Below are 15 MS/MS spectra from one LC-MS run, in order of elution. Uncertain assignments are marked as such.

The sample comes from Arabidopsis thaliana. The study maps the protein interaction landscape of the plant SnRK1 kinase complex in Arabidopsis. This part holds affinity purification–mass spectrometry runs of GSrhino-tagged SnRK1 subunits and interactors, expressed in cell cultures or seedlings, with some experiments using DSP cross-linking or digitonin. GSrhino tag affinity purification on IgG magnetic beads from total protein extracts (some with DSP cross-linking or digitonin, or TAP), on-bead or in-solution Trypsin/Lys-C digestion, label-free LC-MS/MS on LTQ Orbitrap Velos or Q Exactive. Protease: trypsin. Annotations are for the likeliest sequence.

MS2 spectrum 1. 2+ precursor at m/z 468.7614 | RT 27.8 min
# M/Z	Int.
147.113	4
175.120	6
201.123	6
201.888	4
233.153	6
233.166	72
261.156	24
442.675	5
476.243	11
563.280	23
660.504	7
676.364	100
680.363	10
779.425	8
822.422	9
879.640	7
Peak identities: [(147.113, "y1 +K"), (476.243, "y4 +NTN"), (563.280, "y5 +S"), (261.156, "b2 +FI"), (676.364, "b6"), (233.166, "a2"), (201.123, "internal-LS")]
Peptide candidates: {"FILSNTNK": 0.99}
Mass error: +0.7 ppm

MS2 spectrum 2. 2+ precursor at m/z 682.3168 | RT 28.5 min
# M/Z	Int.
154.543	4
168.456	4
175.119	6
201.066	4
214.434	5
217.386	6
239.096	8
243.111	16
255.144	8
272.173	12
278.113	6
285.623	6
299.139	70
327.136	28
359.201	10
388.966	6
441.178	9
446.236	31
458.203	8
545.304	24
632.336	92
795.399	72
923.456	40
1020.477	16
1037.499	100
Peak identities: [(175.119, "y1 +R"), (272.173, "y2 +P"), (359.201, "y3 +S"), (446.236, "y4 +S"), (545.304, "y5 +V"), (632.336, "y6 +S"), (795.399, "y7 +Y"), (923.456, "y8 +Q"), (1037.499, "y9 +N"), (327.136, "b2 +YY"), (441.178, "b3 +N"), (255.144, "y2-NH3"), (1020.477, "y9-NH3"), (299.139, "a2"), (243.111, "internal-NQ"), (278.113, "internal-YN")]
Peptide candidates: {"YYNQYSVSSPR": 0.99}
Mass error: -1.0 ppm

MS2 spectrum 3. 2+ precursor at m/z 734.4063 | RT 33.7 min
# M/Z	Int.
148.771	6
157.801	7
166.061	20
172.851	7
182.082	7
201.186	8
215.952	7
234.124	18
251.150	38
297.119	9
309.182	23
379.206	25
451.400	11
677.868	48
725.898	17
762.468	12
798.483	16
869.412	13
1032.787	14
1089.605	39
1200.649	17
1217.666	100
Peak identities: [(798.483, "y7"), (1089.605, "y9 +YQ"), (1217.666, "y10 +Q"), (677.868, "y11++ +H"), (251.150, "b2 +IH"), (379.206, "b3 +Q"), (725.898, "prec-NH3++")]
Peptide candidates: {"IHQYQTIQAIPR": 0.90}
Mass error: -0.9 ppm

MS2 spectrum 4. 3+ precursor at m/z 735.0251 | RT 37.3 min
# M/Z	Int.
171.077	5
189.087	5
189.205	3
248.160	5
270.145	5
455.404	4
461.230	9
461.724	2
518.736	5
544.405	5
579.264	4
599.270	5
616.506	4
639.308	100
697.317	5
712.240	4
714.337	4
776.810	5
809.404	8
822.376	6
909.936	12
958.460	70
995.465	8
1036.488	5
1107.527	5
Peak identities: [(248.160, "y2 +TK"), (579.264, "y5 +SDE"), (822.376, "y7 +KD"), (461.230, "y8++ +V"), (1036.488, "y9 +D"), (518.736, "y9++"), (1107.527, "y10 +A"), (909.936, "y17++"), (958.460, "y18++ +P"), (639.308, "y18+++"), (189.087, "b2 +ST"), (171.077, "b2-H2O"), (270.145, "b3-H2O"), (599.270, "internal-PAETEA")]
Peptide candidates: {"STVPPAETEAIADVKDSDETK": 0.90}
Mass error: -0.2 ppm

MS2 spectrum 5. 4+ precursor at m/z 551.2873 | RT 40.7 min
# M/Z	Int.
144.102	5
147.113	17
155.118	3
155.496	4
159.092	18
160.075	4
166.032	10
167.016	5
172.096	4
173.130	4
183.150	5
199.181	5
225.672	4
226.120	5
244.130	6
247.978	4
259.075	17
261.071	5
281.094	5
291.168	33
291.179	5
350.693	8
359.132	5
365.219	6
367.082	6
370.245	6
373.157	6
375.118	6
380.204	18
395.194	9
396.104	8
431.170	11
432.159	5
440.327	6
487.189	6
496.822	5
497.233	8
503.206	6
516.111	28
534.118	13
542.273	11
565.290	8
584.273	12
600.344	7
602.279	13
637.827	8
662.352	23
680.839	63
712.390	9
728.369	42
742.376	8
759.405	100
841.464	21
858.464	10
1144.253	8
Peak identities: [(147.113, "y1 +K"), (365.219, "y3 +FA"), (565.290, "y5 +AE"), (662.352, "y6 +P"), (759.405, "y7 +P"), (380.204, "y7++"), (858.464, "y8 +V"), (680.839, "y13++"), (370.245, "b3 +KLQ"), (728.369, "b6 +DGW"), (841.464, "b7 +L"), (742.376, "y7-NH3"), (244.130, "internal-DK"), (359.132, "internal-DGW"), (395.194, "internal-PPAE"), (159.092, "imm(W)")]
Peptide candidates: {"KLQDGWLSN(deam)GDKVPPAEFAK at M+1": 0.90}

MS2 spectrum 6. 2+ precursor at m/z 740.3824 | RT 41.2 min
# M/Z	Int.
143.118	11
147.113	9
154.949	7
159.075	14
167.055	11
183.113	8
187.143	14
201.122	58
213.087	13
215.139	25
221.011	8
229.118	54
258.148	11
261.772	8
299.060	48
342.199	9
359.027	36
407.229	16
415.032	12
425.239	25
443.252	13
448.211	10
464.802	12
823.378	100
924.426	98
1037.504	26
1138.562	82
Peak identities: [(147.113, "y1 +K"), (823.378, "y7"), (924.426, "y8 +T"), (1037.504, "y9 +L"), (1138.562, "y10 +T"), (229.118, "b2 +EV"), (342.199, "b3 +I"), (443.252, "b4 +T"), (425.239, "b4-H2O"), (201.122, "a2"), (187.143, "internal-IT-CO"), (215.139, "internal-IT")]
Peptide candidates: {"EVITLTPETFSDK": 0.99}
Mass error: -0.1 ppm

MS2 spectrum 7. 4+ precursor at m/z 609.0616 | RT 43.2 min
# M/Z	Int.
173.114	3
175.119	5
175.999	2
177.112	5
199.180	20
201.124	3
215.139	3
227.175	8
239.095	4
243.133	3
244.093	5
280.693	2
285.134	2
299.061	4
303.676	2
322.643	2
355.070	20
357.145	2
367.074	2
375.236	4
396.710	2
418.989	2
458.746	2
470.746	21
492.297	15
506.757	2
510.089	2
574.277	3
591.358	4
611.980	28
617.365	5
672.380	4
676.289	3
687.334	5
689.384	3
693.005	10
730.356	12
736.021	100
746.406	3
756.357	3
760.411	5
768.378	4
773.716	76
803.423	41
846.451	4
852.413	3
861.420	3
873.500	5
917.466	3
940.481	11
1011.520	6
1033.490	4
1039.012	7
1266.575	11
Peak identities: [(175.119, "y1 +R"), (375.236, "y3 +SI"), (617.365, "y5 +IE"), (746.406, "y6 +E"), (803.423, "y7 +G"), (940.481, "y8 +H"), (470.746, "y8++"), (1011.520, "y9 +A"), (574.277, "y14+++"), (917.466, "y15++ +I"), (611.980, "y15+++"), (1039.012, "y17++ +QD"), (693.005, "y17+++"), (736.021, "y18+++ +E"), (773.716, "y19+++ +L"), (227.175, "b2 +IL"), (852.413, "y14-NH3++"), (199.180, "a2"), (201.124, "internal-SI"), (215.139, "internal-LE-CO"), (243.133, "internal-LE"), (244.093, "internal-QD")]
Peptide candidates: {"ILEQDIRDQFYAHGEIESIR at M+1": 0.99}

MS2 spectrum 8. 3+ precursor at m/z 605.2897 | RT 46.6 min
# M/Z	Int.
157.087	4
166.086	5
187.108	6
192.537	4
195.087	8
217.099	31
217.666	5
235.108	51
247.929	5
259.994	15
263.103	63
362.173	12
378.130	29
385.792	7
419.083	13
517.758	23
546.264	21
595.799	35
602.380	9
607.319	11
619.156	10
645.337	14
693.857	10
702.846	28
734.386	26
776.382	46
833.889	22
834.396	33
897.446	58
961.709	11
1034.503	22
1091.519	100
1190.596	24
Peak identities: [(166.086, "y1 +F"), (734.386, "y6"), (897.446, "y7 +Y"), (1034.503, "y8 +H"), (517.758, "y8++"), (1091.519, "y9 +G"), (546.264, "y9++"), (1190.596, "y10 +V"), (595.799, "y10++"), (645.337, "y11++ +V"), (702.846, "y12++ +D"), (776.382, "y13++ +F"), (833.889, "y14++ +D"), (263.103, "b2 +FD"), (235.108, "a2"), (195.087, "internal-GH"), (362.173, "internal-FDV"), (378.130, "internal-DFD"), (834.396, "y14++ isotope")]
Peptide candidates: {"FDFDVVGHYSRPEVF": 0.99}
Mass error: +0.1 ppm

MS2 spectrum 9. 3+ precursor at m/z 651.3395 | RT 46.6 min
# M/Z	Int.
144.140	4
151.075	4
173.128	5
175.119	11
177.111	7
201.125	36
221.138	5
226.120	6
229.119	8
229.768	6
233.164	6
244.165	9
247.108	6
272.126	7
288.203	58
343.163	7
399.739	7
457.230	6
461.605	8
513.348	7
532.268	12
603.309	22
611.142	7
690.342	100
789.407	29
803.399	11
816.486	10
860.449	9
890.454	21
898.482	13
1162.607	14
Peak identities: [(175.119, "y1 +R"), (288.203, "y2 +I"), (532.268, "y4 +ED"), (603.309, "y5 +A"), (690.342, "y6 +S"), (789.407, "y7 +V"), (890.454, "y8 +T"), (229.119, "b2 +DI"), (457.230, "b4 +ID"), (898.482, "b8"), (1162.607, "b10 +YT"), (201.125, "a2")]
Peptide candidates: {"DIIDKEIAYTVSAEDIR at M+1": 0.99}

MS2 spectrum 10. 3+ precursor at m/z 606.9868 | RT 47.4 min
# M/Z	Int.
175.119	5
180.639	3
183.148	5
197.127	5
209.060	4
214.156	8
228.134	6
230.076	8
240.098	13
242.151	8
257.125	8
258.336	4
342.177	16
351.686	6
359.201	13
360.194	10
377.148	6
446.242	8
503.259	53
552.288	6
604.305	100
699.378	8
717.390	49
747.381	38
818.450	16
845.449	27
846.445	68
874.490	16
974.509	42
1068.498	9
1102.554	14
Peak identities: [(175.119, "y1 +R"), (359.201, "y3 +PS"), (446.242, "y4 +S"), (503.259, "y5 +G"), (604.305, "y6 +T"), (717.390, "y7 +L"), (845.449, "y8 +Q"), (230.076, "b2 +ND"), (377.148, "b3 +F"), (747.381, "b6 +R(me)SI"), (846.445, "b7 +V"), (974.509, "b8 +Q"), (1102.554, "b9 +Q"), (342.177, "y3-NH3"), (699.378, "y7-H2O"), (818.450, "a7"), (214.156, "internal-QL-CO"), (228.134, "internal-VQ"), (242.151, "internal-QL"), (257.125, "internal-QQ")]
Peptide candidates: {"NDFR(me)SIVQQLTGSPSR": 0.85}
Mass error: +0.1 ppm

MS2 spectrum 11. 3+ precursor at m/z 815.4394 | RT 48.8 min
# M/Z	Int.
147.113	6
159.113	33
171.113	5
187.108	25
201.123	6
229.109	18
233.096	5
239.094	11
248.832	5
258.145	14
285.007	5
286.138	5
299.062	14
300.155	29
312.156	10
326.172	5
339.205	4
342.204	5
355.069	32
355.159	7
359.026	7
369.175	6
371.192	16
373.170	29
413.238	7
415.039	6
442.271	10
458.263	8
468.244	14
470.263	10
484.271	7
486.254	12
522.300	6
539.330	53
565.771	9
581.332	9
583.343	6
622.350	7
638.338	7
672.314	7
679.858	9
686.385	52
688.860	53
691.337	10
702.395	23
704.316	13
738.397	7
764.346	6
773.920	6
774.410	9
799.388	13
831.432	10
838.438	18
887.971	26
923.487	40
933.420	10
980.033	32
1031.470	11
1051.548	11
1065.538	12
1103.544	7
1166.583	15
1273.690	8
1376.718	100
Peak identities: [(147.113, "y1 +K"), (686.385, "y6"), (1051.548, "y9 +HID"), (1166.583, "y10 +D"), (1376.718, "y12 +PL"), (688.860, "y12++"), (738.397, "y13++ +V"), (773.920, "y14++ +A"), (838.438, "y15++ +E"), (887.971, "y16++ +V"), (923.487, "y17++ +A"), (980.033, "y18++ +I"), (187.108, "b2 +SV"), (258.145, "b3 +A"), (373.170, "b4 +D"), (486.254, "b5 +I"), (679.858, "y12-H2O++"), (355.159, "b4-H2O"), (468.244, "b5-H2O"), (581.332, "b6-H2O"), (159.113, "a2"), (458.263, "a5"), (171.113, "internal-VA"), (286.138, "internal-VAD"), (300.155, "internal-ADI"), (326.172, "internal-PLD"), (342.204, "internal-DII"), (371.192, "internal-AVEA"), (413.238, "internal-ADII"), (691.337, "internal-PLDHID")]
Peptide candidates: {"SVADIIAVEAVPLDHIDPSQVQK": 0.99}
Mass error: +0.2 ppm

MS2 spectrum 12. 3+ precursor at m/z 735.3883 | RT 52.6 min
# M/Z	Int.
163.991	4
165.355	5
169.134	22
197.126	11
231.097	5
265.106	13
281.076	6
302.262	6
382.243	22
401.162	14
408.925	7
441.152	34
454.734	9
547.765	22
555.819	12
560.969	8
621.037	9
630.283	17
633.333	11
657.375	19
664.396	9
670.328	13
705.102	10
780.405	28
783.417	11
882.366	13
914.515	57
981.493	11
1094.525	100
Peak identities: [(382.243, "y3 +HLL"), (657.375, "y5 +FQ"), (914.515, "y8 +GSI"), (555.819, "y10++ +PV"), (633.333, "b6"), (780.405, "b7 +F"), (454.734, "b8++ +Q"), (1094.525, "b10 +AD"), (547.765, "b10++"), (169.134, "internal-PV-CO"), (197.126, "internal-PV"), (630.283, "internal-PAFQAD")]
Peptide candidates: {"VLDHPAFQADPVGSIFQHLL": 0.90}
Mass error: +0.2 ppm

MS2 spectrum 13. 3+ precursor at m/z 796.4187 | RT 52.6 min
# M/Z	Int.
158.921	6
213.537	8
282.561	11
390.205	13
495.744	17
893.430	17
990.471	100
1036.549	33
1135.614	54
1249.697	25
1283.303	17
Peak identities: [(390.205, "y3 +DQK"), (893.430, "y8"), (990.471, "y9 +P"), (495.744, "y9++"), (1036.549, "b9"), (1135.614, "b10 +V")]
Peptide candidates: {"KGNLFVTFEVLFPSSLTDDQK at M+2": 0.90}

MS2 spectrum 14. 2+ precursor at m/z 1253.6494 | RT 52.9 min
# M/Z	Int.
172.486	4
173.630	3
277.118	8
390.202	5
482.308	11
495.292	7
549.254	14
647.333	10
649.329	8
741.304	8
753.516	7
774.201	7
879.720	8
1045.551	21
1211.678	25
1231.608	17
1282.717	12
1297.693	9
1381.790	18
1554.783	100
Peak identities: [(482.308, "y4"), (1211.678, "y11"), (1282.717, "y12 +A"), (1381.790, "y13 +V")]
Peptide candidates: {"QTYEVVEQFVAPLVEAGYPPLR at M+1": 0.25, "QTYEVVEQ(deam)FVAPLVEAGYPPLR": 0.20, "Q(deam)TYEVVEQFVAPLVEAGYPPLR": 0.10}
Deamidation and a 13C precursor both add about 1 Da.

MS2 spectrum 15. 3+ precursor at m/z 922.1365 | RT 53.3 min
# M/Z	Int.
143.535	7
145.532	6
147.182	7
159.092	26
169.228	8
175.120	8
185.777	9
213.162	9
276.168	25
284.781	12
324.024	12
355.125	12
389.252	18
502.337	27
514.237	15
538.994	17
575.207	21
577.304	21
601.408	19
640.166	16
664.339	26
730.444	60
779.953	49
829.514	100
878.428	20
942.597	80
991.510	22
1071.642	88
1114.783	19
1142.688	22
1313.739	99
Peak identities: [(175.120, "y1 +R"), (276.168, "y2 +T"), (389.252, "y3 +L"), (502.337, "y4 +L"), (601.408, "y5 +V"), (730.444, "y6 +E"), (829.514, "y7 +V"), (942.597, "y8 +L"), (1071.642, "y9 +E"), (1142.688, "y10 +A"), (1313.739, "y12 +GN"), (213.162, "internal-LV"), (159.092, "imm(W)")]
Peptide candidates: {"DDEGWAPLHSAASIGNAELVEVLLTR at M+1": 0.90}